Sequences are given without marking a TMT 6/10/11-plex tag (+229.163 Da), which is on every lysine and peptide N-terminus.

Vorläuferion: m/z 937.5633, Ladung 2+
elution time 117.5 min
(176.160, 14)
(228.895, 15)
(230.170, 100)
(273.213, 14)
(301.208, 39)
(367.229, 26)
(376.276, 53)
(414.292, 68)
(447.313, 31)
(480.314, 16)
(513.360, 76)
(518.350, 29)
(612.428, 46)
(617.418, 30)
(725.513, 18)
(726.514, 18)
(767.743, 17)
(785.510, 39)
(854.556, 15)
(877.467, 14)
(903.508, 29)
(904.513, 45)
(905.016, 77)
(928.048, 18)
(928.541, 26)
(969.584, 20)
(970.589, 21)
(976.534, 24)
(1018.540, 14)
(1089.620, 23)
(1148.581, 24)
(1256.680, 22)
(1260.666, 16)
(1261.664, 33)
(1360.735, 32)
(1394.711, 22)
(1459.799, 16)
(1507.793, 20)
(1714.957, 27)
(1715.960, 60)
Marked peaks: 230.17 cleaved tag; 376.28 y1; 785.51 y5; 877.47 b6; 976.53 b7; 1089.62 b8
Top candidate: QTMTSVVLPQAIK
ID confidence: 0.90
Alternatives: none found
Precursor error: +0.4 ppm; Stretches of unproven order: Q1-V6, P9-I12

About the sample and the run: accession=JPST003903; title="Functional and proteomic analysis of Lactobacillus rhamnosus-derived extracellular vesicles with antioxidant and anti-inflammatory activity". The sample was sourced from Lacticaseibacillus rhamnosus. Experimental condition: strain: BS-Pro-8 (KCTC 15876BP); material: bacterial vesicles (extracellular vesicles and cell-derived vesicles, pooled); method: TMT 6-plex, nano-LC C18, Orbitrap Exploris 480; tmt channels: extracellular vesicles and cell-derived vesicles. Digested with trypsin. The fragmentation method was HCD.